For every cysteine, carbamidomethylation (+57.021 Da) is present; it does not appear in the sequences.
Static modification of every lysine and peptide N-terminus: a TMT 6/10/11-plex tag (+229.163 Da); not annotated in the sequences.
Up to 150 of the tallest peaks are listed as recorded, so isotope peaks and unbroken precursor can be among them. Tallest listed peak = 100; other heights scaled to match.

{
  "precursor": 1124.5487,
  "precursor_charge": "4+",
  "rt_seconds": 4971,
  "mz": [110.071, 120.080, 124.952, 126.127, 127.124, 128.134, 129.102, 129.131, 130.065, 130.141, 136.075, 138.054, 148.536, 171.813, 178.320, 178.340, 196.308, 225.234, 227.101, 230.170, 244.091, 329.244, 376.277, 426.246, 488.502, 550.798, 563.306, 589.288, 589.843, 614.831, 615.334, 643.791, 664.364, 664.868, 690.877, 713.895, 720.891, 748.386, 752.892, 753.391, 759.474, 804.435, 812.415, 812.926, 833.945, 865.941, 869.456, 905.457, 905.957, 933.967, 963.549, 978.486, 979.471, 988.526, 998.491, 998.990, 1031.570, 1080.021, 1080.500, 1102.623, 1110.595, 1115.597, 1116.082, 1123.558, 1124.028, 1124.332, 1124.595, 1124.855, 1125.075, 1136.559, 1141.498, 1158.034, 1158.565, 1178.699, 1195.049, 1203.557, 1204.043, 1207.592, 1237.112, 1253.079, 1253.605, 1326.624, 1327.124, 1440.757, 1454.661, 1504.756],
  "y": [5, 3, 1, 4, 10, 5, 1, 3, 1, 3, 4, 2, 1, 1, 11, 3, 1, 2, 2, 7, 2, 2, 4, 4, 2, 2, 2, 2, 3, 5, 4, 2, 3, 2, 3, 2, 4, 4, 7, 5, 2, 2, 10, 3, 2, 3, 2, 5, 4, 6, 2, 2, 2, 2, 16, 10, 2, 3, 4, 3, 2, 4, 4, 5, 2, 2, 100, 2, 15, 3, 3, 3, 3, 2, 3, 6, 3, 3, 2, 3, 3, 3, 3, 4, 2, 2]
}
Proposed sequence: TEFKVDSDDQWGEYSCVFLPEPM(ox)GTANIQLHGPPR, 99%
PTMs: oxidation on M23
Intensity explained: 41%
Bond coverage: 18 of 34
From protein: Basigin (BSG, P35613)
Position in protein: 188-222
Species: Homo sapiens
Precursor neutral mass: 4494.166 Da
Ions assigned: 426.246 y4, 563.306 y5, 804.435 y7, 1031.570 y9, 1102.623 y10, 1504.756 y14, 752.892 y14++, 865.941 y16++, 1178.699 b6, 589.843 b6++, 690.877 b8++, 748.386 b9++, 812.415 b10++, 905.457 b11++, 933.967 b12++, 998.491 b13++, 1080.021 b14++, 1203.557 b16++, 1253.079 b17++, 1326.624 b18++, 720.891 y14-CH4SO++, 1195.049 b16-NH3++, 227.101 internal-PE, 244.091 internal-DQ, 110.071 immonium H, 120.080 immonium F, 136.075 immonium Y, 230.170 tag ion, 126.127 tag reporter, 127.124 tag reporter, 128.134 tag reporter, 129.131 tag reporter, 130.141 tag reporter, 753.391 y14++ iso1, 905.957 b11++ iso1, 998.990 b13++ iso1, 1327.124 b18++ iso1

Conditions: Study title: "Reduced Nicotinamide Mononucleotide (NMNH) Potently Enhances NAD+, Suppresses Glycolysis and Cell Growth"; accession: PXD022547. Biological source: Homo sapiens. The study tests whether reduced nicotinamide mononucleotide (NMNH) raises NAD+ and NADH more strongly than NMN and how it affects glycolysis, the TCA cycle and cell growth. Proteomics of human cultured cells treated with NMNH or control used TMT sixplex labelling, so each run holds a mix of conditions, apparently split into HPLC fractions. Sample conditions: material: cultured cells. Digestion protease: trypsin. The mass spectrometer used was Orbitrap Fusion Lumos, with HCD as the fragmentation method.